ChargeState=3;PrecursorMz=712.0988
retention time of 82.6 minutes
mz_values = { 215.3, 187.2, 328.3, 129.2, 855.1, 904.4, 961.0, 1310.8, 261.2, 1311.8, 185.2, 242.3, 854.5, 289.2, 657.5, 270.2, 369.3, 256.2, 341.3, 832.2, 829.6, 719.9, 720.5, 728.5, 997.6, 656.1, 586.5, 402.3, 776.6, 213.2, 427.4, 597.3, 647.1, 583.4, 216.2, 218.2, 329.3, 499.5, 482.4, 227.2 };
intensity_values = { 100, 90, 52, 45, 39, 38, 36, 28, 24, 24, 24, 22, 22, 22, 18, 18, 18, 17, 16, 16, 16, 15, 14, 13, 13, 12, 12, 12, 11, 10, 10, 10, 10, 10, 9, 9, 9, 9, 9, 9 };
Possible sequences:
1. TLLVGVIKPESPATAAAILAAK	secure, 99%
Molecular formula: C98H172N24O28
Precursor mass error: -1.3 ppm
Bonds covered: 14 of 21
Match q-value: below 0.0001
Precursor neutral mass: 2133.275 Da
Order taken from the database: T1-L2, G5-V6, P9-S11, P12-A13, A17-I18, A21-K22
Peak annotations: 129.2: y1-H2O+, 187.2: a2+, 215.3: b2+, 218.2: y2+, 289.2: y3+, 328.3: b3+, 402.3: y4+, 427.4: b4+, 499.5: y11++, 583.4: b6+, 586.5: y6+, 647.1: y14-H2O++, 656.1: y14++, 657.5: y7+, 719.9: y15++, 728.5: y8+, 776.6: y16++, 829.6: y9+, 854.5: y18++, 904.4: y19++, 961.0: y20++, 997.6: y11+, 1310.8: y14+, 1311.8: y14+ M+1

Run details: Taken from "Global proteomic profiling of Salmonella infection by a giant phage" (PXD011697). Recorded for this sample: organism: Salmonella enterica serovar Typhimurium; material: cells; medium: M9CA medium with glucose. Cleaved with trypsin. The peptides were measured on Orbitrap Fusion Lumos. The fragment scans are low resolution (about ±0.5 m/z).